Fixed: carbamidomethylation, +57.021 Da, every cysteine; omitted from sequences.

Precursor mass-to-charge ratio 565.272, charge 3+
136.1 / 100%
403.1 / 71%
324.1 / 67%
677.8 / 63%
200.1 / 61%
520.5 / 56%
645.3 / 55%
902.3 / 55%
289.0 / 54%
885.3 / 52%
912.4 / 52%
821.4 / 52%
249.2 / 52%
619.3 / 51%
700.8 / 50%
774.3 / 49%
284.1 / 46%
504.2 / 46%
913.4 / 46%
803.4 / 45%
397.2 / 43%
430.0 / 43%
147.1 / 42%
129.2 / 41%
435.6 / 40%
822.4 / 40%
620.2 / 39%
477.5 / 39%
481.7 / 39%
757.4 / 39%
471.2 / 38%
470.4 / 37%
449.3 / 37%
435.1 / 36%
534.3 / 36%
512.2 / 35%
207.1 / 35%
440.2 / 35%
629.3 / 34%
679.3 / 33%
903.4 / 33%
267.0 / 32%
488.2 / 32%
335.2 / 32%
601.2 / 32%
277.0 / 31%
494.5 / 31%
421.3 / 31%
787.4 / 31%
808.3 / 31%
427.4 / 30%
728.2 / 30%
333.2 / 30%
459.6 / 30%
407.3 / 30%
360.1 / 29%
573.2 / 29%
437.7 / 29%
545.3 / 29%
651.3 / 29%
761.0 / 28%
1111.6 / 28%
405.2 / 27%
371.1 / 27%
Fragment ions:
y1 +K 147.1
y2 +H 284.1
y3 +I 397.2
y5 +M(+15.99)T 645.3
y7 +QE 902.3
y10(2+) +QNI 629.3
b2 +IY 277.0
b5 +CQN 679.3
y8-H2O(3+) 333.2
y9-H2O 1111.6
a2 249.2
a5 651.3
y6 or b12(2+) 774.3
immonium Y 136.1
y7+i 903.4
Interpretation: IYCQNIQEM(+15.99)TIHK
Assignment confidence: 99%
Lower-ranked matches: nothing close
PTMs: oxidation on M9
From protein: Chromosome segregation ATPase (Tery_4230, Q10WZ3)
Residues: 171-183
Observed mass: 1692.794 Da

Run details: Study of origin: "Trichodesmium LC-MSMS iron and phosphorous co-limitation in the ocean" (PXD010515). The sample analysed here came from Trichodesmium erythraeum IMS101. Conditions of this sample: strain: IMS101. Protein digestion was performed with trypsin. Instrument | Orbitrap Fusion. Fragment masses are of low resolution, good to about 0.5 m/z.